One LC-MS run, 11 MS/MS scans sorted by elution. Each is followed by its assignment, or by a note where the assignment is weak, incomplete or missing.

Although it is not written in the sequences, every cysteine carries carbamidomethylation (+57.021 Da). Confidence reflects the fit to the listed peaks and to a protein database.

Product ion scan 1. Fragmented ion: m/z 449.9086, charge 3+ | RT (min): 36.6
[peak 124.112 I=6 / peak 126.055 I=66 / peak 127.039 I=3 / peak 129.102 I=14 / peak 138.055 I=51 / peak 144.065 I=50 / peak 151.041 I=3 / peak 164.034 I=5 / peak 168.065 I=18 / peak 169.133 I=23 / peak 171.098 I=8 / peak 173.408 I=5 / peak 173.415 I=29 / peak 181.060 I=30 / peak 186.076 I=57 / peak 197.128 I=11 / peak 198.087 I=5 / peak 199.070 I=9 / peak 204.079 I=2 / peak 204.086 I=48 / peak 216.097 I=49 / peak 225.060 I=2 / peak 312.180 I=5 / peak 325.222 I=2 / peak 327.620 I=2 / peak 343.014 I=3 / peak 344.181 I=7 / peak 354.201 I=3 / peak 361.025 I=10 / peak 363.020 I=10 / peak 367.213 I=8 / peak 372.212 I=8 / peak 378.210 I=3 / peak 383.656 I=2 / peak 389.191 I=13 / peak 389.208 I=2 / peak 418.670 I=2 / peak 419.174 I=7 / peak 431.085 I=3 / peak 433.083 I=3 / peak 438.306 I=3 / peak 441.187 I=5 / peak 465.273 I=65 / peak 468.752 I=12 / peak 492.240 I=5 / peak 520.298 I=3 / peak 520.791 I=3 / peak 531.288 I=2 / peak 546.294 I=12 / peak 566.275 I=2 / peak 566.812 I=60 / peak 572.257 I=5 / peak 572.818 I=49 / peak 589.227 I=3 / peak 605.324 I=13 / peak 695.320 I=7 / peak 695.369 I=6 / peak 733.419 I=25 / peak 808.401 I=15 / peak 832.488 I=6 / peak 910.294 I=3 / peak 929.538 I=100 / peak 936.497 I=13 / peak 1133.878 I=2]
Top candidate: SQPVKLESTR + O-linked sugar of composition HexNAc1 (+203.079 Da) (site open)
Reliability: fairly confident
Other possibilities: none in contention
Precursor neutral mass: 1346.704 Da
Peak identities: 929.538: y8+, 465.273: y8++, 186.076: ox HexNAc-H2O, 138.055: ox HexNAc fragment, 144.065: ox HexNAc fragment, 572.818: Y0++, 216.097: b2+, 204.086: ox HexNAc, 733.419: y6+, 169.133: int PV-CO, 168.065: ox HexNAc-2H2O, 605.324: y5+, 197.128: int PV, 199.070: b2-NH3+, 367.213: y6++, 832.488: y7+, 492.240: y4+, 198.087: b2-H2O+, 438.306: int PVKL, 520.791: y9-NH3++, 520.298: y9-H2O++, 325.222: int PVK

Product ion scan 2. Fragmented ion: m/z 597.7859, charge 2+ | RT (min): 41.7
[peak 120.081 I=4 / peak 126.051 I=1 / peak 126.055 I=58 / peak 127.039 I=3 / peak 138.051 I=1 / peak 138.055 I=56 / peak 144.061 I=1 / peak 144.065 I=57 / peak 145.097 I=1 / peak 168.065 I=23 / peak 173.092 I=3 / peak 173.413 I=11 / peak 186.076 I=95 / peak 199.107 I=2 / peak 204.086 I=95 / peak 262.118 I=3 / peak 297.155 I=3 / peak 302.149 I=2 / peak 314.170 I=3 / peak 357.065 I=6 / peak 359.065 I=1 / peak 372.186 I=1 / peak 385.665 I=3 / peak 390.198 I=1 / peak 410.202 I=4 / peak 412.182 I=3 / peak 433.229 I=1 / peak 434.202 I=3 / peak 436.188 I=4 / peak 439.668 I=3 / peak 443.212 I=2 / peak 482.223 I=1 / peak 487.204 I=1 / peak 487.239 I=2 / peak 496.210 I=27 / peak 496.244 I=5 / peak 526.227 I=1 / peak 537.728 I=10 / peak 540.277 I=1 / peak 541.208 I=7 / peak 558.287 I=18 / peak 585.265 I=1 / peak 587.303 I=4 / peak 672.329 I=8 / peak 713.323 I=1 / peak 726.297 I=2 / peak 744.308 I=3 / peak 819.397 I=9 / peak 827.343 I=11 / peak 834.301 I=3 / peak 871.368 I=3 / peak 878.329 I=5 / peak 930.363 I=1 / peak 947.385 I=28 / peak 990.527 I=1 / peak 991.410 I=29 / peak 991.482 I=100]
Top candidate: AT[Glycan:O-HexNAc1]FNPAQDK
Reliability: fairly confident
Other possibilities: none in contention
Molecular formula: C51H79N13O20; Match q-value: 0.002; Protein: Podocalyxin (PODXL, O00592); Protein positions: 386-394; Precursor neutral mass: 1193.557 Da
Peak identities: 991.482: Y0+, 204.086: ox HexNAc, 186.076: ox HexNAc-H2O, 144.065: ox HexNAc fragment, 138.055: ox HexNAc fragment, 168.065: ox HexNAc-2H2O, 558.287: y5+, 819.397: y7+, 672.329: y6+, 496.244: Y0++, 120.081: immonium F, 410.202: y7++, 262.118: int FN, 173.092: b2+, 412.182: int PAQD, 297.155: int PAQ, 434.202: b4+, 302.149: b3-H2O+, 145.097: a2+, 540.277: y5-H2O+, 372.186: y3-H2O+, 390.198: y3+, 713.323: b7-NH3+, 585.265: b6-NH3+

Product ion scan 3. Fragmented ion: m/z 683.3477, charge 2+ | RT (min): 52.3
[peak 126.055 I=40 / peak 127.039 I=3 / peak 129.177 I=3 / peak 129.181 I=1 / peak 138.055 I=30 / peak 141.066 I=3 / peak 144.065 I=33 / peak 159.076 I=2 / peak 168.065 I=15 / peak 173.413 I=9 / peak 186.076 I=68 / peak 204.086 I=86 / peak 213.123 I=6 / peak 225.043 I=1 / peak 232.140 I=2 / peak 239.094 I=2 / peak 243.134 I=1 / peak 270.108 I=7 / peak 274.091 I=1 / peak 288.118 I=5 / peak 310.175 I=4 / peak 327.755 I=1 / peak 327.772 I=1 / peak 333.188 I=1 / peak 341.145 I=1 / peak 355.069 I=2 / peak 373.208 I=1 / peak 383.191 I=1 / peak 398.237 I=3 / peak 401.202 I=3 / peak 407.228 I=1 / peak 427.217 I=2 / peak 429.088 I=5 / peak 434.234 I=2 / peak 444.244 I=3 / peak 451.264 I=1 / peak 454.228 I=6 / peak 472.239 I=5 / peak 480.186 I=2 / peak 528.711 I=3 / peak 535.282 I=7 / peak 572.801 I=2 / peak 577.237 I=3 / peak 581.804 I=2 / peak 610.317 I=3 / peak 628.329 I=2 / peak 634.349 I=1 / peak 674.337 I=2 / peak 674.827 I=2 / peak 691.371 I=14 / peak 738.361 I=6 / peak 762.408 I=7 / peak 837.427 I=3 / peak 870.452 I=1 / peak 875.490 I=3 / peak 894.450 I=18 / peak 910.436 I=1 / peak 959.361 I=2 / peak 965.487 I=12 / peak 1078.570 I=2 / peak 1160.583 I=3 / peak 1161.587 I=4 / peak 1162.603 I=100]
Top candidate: GTELAGVTTTGR, carrying O-linked sugar of composition HexNAc1 (+203.079 Da) at an undetermined site
Reliability: fairly confident
Other possibilities: none in contention
Precursor neutral mass: 1364.681 Da
Peak identities: 1162.603: Y0+, 204.086: ox HexNAc, 186.076: ox HexNAc-H2O, 144.065: ox HexNAc fragment, 138.055: ox HexNAc fragment, 168.065: ox HexNAc-2H2O, 691.371: y7+, 762.408: y8+, 535.282: y5+, 270.108: b3-H2O+, 454.228: b5-H2O+, 288.118: b3+, 472.239: b5+, 610.317: b7-H2O+, 401.202: b4+, 875.490: y9+, 444.244: a5+, 141.066: b2-H2O+, 159.076: b2+, 628.329: b7+, 581.804: Y0++, 232.140: y2+, 434.234: y4+, 373.208: a4+, 243.134: int EL, 333.188: y3+, 634.349: y6+, 383.191: b4-H2O+

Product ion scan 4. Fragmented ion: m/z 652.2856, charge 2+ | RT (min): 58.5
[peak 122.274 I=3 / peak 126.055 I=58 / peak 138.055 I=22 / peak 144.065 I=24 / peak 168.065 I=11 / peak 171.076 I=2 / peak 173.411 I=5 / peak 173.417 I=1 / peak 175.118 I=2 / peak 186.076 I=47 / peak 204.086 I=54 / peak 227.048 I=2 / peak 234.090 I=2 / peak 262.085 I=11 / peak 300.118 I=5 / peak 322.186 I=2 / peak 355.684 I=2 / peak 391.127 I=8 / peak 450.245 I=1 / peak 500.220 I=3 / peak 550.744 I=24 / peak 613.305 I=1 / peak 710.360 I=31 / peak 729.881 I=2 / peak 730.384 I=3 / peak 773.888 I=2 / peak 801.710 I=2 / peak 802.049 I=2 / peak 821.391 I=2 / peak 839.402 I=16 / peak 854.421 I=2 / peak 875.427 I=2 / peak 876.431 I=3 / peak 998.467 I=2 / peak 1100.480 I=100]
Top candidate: T[Glycan:O-HexNAc1]CEPYQFR
Reliability: fairly confident
Other possibilities: none in contention
Molecular formula: C56H82N14O20S; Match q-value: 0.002; Protein: Prolow-density lipoprotein receptor-related protein 1 (LRP1, Q07954); Protein positions: 3535-3542; Precursor neutral mass: 1302.557 Da
Peak identities: 1100.480: Y0+, 204.086: ox HexNAc, 186.076: ox HexNAc-H2O, 710.360: y5+, 144.065: ox HexNAc fragment, 550.744: Y0++, 138.055: ox HexNAc fragment, 839.402: y6+, 262.085: b2+, 168.065: ox HexNAc-2H2O, 391.127: b3+, 500.220: y7++, 234.090: a2+, 175.118: y1+, 322.186: y2+, 355.684: y5++, 821.391: y6-H2O+, 450.245: y3+, 613.305: y4+

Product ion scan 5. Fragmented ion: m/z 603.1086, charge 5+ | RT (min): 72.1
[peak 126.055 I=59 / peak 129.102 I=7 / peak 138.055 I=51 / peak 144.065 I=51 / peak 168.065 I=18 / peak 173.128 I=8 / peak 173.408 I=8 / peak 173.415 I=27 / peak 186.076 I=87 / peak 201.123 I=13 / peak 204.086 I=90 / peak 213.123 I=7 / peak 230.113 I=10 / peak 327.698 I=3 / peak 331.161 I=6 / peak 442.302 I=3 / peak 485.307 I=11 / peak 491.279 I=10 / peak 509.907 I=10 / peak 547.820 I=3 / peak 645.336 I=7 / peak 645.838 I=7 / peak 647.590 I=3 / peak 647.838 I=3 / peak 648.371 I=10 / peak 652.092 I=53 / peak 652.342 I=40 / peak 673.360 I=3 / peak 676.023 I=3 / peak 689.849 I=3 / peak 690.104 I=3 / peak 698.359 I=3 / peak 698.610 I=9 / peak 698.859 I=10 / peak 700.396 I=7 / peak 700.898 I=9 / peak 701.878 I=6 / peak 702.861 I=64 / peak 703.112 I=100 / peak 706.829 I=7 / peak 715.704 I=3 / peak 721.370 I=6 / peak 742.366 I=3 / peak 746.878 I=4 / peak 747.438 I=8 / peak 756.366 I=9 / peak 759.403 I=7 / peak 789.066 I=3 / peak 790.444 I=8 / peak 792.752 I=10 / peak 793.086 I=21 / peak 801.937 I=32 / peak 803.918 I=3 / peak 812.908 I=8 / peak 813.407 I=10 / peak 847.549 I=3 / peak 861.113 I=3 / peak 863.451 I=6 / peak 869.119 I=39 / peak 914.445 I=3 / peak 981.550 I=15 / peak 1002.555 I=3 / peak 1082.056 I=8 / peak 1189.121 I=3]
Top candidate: TQTIHSTYSHQQVIPHVYPVAAK, carrying O-linked sugar of composition HexNAc2 (+406.159 Da) at an undetermined site
Reliability: fairly confident
Other possibilities: none in contention
Precursor neutral mass: 3010.507 Da
Peak identities: 703.112: Y1++++ iso1, 204.086: ox HexNAc, 186.076: ox HexNAc-H2O, 702.861: Y1++++, 652.092: Y0++++, 144.065: ox HexNAc fragment, 138.055: ox HexNAc fragment, 652.342: Y0++++ iso1, 869.119: Y0+++, 793.086: y21+++ iso1, 168.065: ox HexNAc-2H2O, 981.550: y9+, 201.123: y2-NH3+, 485.307: y5+, 648.371: y6+, 230.113: b2+, 491.279: y9++, 813.407: b14++ iso1, 792.752: y21+++, 756.366: b13++, 812.908: b14++, 747.438: y7+, 129.102: y1-H2O+, 706.829: b12++, 721.370: y19+++, 331.161: b3+, 547.820: y10++

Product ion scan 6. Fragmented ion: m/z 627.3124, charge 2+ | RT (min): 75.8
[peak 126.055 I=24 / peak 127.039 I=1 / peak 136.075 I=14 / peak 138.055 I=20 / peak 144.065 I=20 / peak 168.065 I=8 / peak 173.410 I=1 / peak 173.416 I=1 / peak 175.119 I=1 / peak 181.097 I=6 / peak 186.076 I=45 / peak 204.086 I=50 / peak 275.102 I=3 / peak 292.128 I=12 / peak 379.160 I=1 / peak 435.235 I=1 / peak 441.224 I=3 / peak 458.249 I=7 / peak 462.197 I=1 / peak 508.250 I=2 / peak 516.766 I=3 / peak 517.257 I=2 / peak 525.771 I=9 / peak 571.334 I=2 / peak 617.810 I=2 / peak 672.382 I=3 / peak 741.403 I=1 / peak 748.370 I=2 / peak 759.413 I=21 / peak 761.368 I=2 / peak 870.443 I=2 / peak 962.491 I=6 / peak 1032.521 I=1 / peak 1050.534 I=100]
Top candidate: YQSTLPWR with O-linked sugar of composition HexNAc1 (+203.079 Da) (unlocalised)
Reliability: fairly confident
Other possibilities: none in contention
Precursor neutral mass: 1252.610 Da
Peak identities: 1050.534: Y0+, 204.086: ox HexNAc, 186.076: ox HexNAc-H2O, 759.413: y6+, 144.065: ox HexNAc fragment, 138.055: ox HexNAc fragment, 136.075: immonium Y, 292.128: b2+, 525.771: Y0++, 168.065: ox HexNAc-2H2O, 458.249: y3+, 275.102: b2-NH3+, 672.382: y5+, 441.224: y3-NH3+, 571.334: y4+, 870.443: y7-NH3+, 435.235: y7-H2O++, 175.119: y1+, 741.403: y6-H2O+, 462.197: b4-H2O+, 379.160: b3+

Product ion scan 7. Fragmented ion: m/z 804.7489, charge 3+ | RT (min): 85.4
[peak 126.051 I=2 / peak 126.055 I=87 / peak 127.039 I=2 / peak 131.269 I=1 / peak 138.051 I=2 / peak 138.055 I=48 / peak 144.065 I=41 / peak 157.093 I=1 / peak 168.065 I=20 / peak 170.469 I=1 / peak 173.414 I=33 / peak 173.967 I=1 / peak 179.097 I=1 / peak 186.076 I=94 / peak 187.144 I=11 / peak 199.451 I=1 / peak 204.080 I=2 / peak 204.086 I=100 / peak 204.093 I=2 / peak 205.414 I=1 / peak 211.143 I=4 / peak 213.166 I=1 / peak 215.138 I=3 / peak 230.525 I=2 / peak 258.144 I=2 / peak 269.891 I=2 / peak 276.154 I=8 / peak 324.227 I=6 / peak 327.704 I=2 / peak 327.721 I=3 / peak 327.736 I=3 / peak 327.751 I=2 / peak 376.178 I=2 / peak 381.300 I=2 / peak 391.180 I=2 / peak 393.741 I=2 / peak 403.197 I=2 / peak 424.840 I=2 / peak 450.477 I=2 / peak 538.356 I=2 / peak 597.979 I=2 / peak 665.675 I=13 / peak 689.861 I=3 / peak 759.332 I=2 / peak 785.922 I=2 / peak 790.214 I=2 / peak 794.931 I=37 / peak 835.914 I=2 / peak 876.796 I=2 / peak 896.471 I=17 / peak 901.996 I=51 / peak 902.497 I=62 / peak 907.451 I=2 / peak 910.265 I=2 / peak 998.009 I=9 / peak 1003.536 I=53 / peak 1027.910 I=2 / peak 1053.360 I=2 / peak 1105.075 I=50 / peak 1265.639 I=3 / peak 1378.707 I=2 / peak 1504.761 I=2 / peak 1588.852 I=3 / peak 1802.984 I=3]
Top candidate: no reliable match
Precursor neutral mass: 2411.225 Da

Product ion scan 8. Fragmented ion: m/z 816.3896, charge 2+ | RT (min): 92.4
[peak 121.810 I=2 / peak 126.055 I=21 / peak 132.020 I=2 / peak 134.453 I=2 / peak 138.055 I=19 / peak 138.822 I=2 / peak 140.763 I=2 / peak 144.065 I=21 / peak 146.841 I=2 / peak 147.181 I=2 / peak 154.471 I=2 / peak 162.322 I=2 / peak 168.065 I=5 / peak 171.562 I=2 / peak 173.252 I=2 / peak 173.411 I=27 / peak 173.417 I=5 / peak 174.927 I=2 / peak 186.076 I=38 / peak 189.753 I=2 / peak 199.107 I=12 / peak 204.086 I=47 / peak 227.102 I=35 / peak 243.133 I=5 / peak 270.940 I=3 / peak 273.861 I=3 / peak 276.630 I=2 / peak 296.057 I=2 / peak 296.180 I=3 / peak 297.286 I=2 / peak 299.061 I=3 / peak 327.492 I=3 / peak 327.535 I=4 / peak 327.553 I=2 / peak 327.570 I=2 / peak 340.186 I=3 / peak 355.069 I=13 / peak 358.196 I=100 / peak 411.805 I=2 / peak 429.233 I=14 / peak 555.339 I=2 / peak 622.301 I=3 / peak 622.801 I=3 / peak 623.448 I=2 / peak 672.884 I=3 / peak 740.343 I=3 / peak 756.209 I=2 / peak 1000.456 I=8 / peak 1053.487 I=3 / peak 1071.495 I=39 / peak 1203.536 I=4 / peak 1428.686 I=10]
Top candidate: not identified
Precursor neutral mass: 1630.765 Da

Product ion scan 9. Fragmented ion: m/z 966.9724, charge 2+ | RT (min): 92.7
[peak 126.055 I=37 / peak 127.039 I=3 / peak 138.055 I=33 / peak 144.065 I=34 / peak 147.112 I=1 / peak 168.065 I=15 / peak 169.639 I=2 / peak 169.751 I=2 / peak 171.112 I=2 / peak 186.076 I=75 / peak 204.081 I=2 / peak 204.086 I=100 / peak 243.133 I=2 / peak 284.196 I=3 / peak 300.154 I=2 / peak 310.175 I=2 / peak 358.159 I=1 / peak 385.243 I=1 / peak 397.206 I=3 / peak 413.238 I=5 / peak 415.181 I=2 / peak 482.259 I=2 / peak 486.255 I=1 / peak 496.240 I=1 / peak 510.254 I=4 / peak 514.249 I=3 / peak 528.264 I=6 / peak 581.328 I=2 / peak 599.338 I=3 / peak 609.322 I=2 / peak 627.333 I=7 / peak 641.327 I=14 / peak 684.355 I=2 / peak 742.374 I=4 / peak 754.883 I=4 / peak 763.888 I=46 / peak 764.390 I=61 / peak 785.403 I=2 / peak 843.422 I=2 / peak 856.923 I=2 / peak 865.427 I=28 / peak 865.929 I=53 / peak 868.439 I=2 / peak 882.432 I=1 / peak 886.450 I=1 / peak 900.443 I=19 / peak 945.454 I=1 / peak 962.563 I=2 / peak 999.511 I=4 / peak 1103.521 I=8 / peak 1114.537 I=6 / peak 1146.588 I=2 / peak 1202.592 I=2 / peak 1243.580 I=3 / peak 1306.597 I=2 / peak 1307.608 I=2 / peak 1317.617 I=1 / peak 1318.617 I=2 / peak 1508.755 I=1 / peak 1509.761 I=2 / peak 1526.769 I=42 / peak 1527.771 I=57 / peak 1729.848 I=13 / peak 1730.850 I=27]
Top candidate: LGLEDVGTTPFSYK plus O-linked sugar of composition HexNAc2 (+406.159 Da), site not determined
Reliability: fairly confident
Other possibilities: none in contention
Precursor neutral mass: 1931.930 Da
Peak identities: 204.086: ox HexNAc, 186.076: ox HexNAc-H2O, 764.390: Y0++ iso1, 1527.771: Y0+ iso1, 865.929: Y1++ iso1, 763.888: Y0++, 1526.769: Y0+, 144.065: ox HexNAc fragment, 138.055: ox HexNAc fragment, 865.427: Y1++, 900.443: y8+, 168.065: ox HexNAc-2H2O, 641.327: y5+, 1729.848: Y1+, 627.333: b6+, 1114.537: y10+, 528.264: b5+, 413.238: b4+, 999.511: y9+, 742.374: y6+, 510.254: b5-H2O+, 397.206: y3+, 284.196: b3+, 1243.580: y11+, 599.338: a6+, 843.422: y7+, 171.112: b2+, 609.322: b6-H2O+, 300.154: int GLE, 415.181: int GLED, 243.133: int LE, 868.439: b9-H2O+, 310.175: y2+, 684.355: b7+, 785.403: b8+, 886.450: b9+, 358.159: int LED, 882.432: y8-H2O+, 385.243: a4+, 147.112: y1+

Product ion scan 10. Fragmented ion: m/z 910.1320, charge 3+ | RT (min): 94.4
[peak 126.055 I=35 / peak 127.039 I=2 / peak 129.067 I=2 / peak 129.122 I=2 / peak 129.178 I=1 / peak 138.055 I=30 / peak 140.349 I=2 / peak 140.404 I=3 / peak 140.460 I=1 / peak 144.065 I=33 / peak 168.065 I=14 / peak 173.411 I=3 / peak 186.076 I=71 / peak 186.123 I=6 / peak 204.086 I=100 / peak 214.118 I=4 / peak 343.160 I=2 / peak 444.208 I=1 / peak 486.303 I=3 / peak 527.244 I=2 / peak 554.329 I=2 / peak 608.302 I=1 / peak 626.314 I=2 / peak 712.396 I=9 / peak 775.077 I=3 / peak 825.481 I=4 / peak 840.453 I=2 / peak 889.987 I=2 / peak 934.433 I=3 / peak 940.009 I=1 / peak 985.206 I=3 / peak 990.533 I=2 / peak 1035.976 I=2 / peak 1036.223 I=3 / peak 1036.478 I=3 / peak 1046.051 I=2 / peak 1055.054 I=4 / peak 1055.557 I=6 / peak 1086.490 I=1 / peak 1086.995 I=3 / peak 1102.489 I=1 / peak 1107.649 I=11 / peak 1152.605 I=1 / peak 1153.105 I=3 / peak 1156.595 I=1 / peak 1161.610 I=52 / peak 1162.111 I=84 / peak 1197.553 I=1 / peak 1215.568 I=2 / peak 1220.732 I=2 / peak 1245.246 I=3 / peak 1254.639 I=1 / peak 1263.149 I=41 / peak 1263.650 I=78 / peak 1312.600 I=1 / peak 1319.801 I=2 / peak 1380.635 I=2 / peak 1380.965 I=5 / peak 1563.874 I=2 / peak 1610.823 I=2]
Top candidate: NVETTVDEDVLPGKLPETPLR, carrying O-linked sugar of composition HexNAc2 (+406.159 Da) at an undetermined site
Reliability: fairly confident
Other possibilities: none in contention
Precursor neutral mass: 2727.374 Da
Peak identities: 204.086: ox HexNAc, 1162.111: Y0++ iso1, 1263.650: Y1++ iso1, 186.076: ox HexNAc-H2O, 1161.610: Y0++, 1263.149: Y1++, 144.065: ox HexNAc fragment, 138.055: ox HexNAc fragment, 168.065: ox HexNAc-2H2O, 1107.649: y10+, 712.396: y6+, 1055.557: y19++ iso1, 186.123: a2+, 1055.054: y19++, 825.481: y7+, 214.118: b2+, 486.303: y4+, 1220.732: y11+, 990.533: y18++, 1610.823: b15+, 343.160: b3+, 527.244: b5-H2O+, 626.314: b6-H2O+, 1215.568: b11+, 1046.051: y19-H2O++, 1319.801: y12+, 554.329: y10++, 1563.874: y14+, 940.009: y17++, 1102.489: b10+, 444.208: b4+, 1197.553: b11-H2O+

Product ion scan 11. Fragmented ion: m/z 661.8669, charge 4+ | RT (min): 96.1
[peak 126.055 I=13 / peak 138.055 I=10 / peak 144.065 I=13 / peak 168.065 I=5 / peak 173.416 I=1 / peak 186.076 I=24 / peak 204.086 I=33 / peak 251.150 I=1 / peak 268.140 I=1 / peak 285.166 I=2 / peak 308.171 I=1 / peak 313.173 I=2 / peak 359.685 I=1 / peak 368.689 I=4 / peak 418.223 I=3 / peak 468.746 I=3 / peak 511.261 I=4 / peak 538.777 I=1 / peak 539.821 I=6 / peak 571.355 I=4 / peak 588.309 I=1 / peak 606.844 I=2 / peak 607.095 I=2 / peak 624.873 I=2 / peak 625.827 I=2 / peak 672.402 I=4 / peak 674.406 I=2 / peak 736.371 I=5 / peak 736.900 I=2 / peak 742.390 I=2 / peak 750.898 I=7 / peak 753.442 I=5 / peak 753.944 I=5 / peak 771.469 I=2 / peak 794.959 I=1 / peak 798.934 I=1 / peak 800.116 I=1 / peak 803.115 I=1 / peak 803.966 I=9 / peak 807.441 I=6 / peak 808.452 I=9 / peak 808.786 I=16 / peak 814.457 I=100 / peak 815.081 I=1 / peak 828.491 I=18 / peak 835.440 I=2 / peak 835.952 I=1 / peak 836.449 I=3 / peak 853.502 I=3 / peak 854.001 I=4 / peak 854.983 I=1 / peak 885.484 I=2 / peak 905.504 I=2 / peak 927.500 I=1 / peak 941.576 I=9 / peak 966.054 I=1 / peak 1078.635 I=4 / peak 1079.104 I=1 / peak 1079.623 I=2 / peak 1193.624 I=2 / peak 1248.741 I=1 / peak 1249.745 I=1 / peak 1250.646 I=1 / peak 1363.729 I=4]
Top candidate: QRPEPQVTGTVGLHLGVTPSVIR with O-linked sugar of composition HexNAc1 (+203.079 Da); the site is not settled
Reliability: fairly confident
Other possibilities: none in contention
Precursor neutral mass: 2643.438 Da
Peak identities: 814.457: Y0+++, 204.086: ox HexNAc, 186.076: ox HexNAc-H2O, 828.491: y8+, 144.065: ox HexNAc fragment, 138.055: ox HexNAc fragment, 941.576: y9+, 803.966: y16++, 750.898: b14++, 807.441: b15++, 539.821: y10++, 736.371: b6+, 753.944: y15++ iso1, 753.442: y15++, 168.065: ox HexNAc-2H2O, 571.355: y5+, 368.689: b6++, 672.402: y6+, 1363.729: b13+, 511.261: b4+, 1078.635: y10+, 854.001: y17++ iso1, 418.223: b7++, 853.502: y17++, 468.746: b8++, 285.166: b2+, 624.873: y12++, 835.440: b7+, 771.469: y7+, 625.827: b12++, 674.406: y13++, 885.484: b17++, 1193.624: b11+, 742.390: b14-NH3++, 588.309: b11-H2O++, 794.959: y16-H2O++, 251.150: int LH, 835.952: b16++, 1249.745: y12+ iso1, 966.054: y19++, 538.777: b10-H2O++, 1248.741: y12+, 308.171: int GLH, 359.685: b6-H2O++, 1250.646: b12+, 268.140: b2-NH3+, 1079.104: y21++, 927.500: b18-NH3++

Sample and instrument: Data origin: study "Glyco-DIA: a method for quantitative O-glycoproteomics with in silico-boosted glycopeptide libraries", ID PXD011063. The biological source of the sample is Homo sapiens. Conditions of this sample: material: cells; extract: tryptic digest, VVA lectin enrichment (Tn glycopeptides). The proteins had been digested by trypsin. How were the spectra acquired? On Orbitrap Fusion, using HCD.